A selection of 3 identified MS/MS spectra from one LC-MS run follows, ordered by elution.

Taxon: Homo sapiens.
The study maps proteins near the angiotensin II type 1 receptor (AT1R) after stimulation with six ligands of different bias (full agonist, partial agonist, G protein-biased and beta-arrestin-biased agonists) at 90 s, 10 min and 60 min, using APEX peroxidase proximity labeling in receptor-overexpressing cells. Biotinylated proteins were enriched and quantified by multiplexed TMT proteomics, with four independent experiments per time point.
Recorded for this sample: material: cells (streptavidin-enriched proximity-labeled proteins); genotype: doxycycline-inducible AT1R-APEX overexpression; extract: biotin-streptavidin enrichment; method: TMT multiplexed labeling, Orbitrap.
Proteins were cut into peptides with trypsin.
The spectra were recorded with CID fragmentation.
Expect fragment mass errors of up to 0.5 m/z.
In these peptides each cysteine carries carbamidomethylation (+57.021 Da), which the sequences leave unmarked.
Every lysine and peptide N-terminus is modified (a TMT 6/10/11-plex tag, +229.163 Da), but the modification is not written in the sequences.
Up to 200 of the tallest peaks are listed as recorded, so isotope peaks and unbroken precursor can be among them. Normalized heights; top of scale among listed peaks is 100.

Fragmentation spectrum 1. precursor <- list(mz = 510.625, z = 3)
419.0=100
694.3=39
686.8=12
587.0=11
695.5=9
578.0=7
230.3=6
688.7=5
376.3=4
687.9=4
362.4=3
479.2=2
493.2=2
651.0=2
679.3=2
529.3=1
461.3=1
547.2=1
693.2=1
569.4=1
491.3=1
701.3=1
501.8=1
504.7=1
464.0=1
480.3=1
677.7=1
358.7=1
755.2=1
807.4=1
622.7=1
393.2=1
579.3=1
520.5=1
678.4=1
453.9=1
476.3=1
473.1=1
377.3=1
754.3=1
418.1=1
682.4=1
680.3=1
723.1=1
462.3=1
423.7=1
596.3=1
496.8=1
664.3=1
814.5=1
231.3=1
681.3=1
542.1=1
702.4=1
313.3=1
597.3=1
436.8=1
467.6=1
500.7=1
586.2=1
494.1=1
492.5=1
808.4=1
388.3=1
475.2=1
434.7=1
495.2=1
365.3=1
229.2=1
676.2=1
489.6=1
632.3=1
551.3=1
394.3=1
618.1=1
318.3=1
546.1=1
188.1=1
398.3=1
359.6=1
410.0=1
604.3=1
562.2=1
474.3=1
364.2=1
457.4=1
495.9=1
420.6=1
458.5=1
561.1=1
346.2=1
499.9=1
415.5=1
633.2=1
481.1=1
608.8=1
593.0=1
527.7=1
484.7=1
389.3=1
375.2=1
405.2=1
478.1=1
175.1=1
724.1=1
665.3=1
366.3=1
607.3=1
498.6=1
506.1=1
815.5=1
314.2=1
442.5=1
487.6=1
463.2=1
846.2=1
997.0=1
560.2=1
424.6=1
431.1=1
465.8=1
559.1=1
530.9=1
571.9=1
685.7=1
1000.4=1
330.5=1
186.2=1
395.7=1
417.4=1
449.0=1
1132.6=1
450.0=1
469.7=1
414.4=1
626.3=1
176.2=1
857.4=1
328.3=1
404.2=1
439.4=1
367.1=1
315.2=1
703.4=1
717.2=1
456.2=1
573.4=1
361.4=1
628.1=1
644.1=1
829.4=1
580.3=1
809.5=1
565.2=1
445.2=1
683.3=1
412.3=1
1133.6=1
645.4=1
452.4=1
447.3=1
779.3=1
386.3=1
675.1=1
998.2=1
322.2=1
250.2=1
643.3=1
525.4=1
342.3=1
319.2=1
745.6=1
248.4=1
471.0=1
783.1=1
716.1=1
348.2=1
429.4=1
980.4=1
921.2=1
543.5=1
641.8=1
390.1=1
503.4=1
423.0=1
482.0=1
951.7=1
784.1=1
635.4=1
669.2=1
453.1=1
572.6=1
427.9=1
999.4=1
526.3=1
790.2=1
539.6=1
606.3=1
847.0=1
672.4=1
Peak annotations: 362.4 y4(2+), 376.3 y1, 377.3 y1+i, 419.0 y5(2+), 578.0 b8(2+), 694.3 b4, 695.5 b4+i
Likeliest peptide: YSVDIPLDK and a sodium ion in place of a proton (+21.982 Da), position not fixed by the fragments
ID confidence: 85%

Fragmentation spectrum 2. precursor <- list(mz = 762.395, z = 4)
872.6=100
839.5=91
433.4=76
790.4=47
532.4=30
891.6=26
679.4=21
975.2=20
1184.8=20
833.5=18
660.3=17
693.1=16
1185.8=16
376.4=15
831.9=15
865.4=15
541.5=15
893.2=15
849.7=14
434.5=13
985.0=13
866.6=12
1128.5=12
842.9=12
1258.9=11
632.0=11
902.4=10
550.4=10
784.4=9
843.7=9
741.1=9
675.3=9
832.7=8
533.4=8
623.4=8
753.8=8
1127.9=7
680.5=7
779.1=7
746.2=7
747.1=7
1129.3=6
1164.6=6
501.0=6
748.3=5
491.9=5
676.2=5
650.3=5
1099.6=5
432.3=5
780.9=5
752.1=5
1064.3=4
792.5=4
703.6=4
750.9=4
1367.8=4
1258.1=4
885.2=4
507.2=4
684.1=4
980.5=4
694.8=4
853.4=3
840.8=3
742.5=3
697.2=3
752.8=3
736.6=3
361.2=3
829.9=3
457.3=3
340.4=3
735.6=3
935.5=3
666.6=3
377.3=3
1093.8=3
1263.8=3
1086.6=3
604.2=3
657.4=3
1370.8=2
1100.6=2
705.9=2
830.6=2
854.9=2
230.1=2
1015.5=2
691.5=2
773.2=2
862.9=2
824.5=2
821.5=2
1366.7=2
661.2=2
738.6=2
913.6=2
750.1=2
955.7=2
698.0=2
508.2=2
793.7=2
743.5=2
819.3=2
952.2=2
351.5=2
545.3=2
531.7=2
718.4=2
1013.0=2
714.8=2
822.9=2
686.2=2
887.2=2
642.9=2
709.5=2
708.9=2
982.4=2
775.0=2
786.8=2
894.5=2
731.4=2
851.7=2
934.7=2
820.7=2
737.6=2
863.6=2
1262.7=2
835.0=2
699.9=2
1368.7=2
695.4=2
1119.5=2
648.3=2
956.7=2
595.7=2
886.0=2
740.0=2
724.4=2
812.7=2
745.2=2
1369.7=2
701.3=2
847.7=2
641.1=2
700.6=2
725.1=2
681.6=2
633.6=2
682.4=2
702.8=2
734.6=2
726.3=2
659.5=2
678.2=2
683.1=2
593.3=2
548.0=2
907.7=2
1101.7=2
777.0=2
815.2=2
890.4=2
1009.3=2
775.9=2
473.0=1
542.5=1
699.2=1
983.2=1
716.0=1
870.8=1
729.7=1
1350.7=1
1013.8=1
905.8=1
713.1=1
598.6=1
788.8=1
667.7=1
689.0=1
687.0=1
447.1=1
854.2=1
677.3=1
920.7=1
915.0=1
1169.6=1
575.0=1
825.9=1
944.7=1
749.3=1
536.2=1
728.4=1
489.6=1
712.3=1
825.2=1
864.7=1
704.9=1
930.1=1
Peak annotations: 376.4 y1, 377.3 y1+i, 432.3 b2-18, 433.4 y2, 434.5 y2+i, 507.2 b3, 532.4 y3, 533.4 y3+i, 550.4 b9(2+), 632.0 b10(2+), 679.4 y4, 680.5 y4+i, 693.1 y11(2+), 792.5 y5, 793.7 y5+i, 831.9 b14(2+), 849.7 y14(2+), 893.2 y15(2+), 913.6 b7, 1099.6 b9, 1100.6 b9+i, 1184.8 b21(2+)
Likeliest peptide: YGGPPPDSVYSGQQPSVGTEIFVGK and a sodium ion in place of a proton (+21.982 Da), position not fixed by the fragments
ID confidence: 90%

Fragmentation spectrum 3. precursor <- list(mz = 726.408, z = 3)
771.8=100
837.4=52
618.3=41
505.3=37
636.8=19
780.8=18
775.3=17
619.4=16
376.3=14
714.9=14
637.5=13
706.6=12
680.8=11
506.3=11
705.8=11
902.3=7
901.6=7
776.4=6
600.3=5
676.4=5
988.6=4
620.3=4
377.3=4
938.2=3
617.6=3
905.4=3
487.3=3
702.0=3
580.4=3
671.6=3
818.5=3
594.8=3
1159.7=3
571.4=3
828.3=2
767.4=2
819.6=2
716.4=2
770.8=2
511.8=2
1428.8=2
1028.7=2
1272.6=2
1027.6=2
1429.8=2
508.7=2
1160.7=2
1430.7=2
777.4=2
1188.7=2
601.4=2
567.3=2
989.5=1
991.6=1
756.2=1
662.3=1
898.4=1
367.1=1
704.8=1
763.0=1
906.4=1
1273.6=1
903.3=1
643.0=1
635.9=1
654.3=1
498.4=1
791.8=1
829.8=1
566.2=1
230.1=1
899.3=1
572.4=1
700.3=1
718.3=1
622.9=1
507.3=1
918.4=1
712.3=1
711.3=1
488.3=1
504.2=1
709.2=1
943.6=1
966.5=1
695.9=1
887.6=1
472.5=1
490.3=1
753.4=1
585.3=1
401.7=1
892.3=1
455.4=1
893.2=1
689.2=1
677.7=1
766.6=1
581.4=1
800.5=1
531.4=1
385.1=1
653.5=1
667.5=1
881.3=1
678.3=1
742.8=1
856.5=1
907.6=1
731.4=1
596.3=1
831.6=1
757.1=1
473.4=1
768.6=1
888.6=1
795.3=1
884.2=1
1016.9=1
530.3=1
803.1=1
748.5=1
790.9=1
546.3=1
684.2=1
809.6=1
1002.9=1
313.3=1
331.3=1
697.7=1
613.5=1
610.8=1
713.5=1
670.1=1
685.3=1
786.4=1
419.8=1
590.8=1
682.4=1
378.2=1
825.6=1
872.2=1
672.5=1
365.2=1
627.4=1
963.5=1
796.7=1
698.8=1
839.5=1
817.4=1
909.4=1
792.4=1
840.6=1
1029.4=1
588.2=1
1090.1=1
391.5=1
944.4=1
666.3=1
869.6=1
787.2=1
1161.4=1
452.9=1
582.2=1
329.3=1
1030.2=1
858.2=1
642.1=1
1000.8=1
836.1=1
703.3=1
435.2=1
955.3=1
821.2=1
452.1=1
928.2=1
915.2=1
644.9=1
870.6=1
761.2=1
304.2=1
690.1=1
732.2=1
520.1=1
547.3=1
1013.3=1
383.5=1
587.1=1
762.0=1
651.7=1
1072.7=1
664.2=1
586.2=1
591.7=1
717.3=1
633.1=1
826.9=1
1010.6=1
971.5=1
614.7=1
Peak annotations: 376.3 y1, 377.3 y1+i, 487.3 y2-18, 488.3 y2-18+i, 505.3 y2, 506.3 y2+i, 571.4 b9-18(2+), 580.4 b9(2+), 600.3 y3-18, 601.4 y3-18+i, 618.3 y3, 619.4 y3+i, 636.8 b10(2+), 671.6 b11-18(2+), 680.8 b11(2+), 702.0 y11(2+), 714.9 b12-18(2+), 771.8 b13-18(2+), 775.3 b5, 776.4 b5+i, 780.8 b13(2+), 818.5 y5, 837.4 b14(2+), 901.6 b15(2+), 905.4 y6, 906.4 y6+i, 1159.7 b9, 1160.7 b9+i
Likeliest peptide: PYDGIPASEISSILEK
ID confidence: 99%